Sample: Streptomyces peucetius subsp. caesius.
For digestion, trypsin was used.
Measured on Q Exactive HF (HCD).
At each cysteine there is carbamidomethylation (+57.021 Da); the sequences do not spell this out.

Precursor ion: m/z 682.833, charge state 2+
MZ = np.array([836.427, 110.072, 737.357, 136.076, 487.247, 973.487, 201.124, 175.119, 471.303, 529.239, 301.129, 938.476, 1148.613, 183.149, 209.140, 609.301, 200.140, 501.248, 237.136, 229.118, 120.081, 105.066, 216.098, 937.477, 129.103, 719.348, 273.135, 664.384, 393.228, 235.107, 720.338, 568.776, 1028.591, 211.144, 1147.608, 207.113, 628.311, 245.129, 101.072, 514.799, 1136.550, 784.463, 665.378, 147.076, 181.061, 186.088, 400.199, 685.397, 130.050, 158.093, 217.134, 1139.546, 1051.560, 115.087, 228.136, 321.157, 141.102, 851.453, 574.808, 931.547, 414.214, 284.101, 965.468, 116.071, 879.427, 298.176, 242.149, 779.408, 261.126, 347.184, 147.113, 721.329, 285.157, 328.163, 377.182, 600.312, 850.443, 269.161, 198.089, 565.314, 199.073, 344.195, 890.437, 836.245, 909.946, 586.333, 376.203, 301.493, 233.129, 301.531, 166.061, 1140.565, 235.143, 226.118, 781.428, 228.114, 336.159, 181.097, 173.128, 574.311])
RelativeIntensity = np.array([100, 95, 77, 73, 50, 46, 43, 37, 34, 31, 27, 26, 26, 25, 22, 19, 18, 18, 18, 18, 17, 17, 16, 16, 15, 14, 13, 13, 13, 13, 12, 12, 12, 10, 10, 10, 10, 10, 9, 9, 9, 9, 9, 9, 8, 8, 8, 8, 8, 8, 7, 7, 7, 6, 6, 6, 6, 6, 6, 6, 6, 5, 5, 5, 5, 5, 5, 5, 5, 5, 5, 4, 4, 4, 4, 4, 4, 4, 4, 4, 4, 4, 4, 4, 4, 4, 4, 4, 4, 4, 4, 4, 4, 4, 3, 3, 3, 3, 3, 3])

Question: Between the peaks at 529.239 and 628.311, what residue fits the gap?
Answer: Difference 99.072, in line with valine (V) (residue mass 99.068).

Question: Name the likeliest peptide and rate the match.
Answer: DLYHVQSEFAR
Chance of being right: 0.99

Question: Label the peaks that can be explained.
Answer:
  101.07 imm Q
  110.07 imm H
  120.08 imm F
  136.08 imm Y
  158.09 y1-NH3
  175.12 y1
  198.09 int QS-H2O
  200.14 int VQ-CO
  201.12 a2
  209.14 int HV-CO
  216.10 int QS
  228.14 int VQ
  229.12 b2
  237.14 int HV
  273.14 int YH-CO
  301.13 int YH
  376.20 y3-NH3
  393.23 y3
  400.20 int YHV
  414.21 int LYH
  487.25 y8++
  501.25 a4
  529.24 b4
  568.78 y9++
  600.31 a5
  609.30 y5
  628.31 b5
  719.35 y6-H2O
  720.34 y6-NH3
  737.36 y6
  836.43 y7
  973.49 y8
  1136.55 y9
Probably co-isolated: YATPFVVDPAKR, 2+, precursor 682.37. Ions: b2 235.11, y4 471.30, y5 586.33, y6 685.40, y7 784.46, y9 1028.59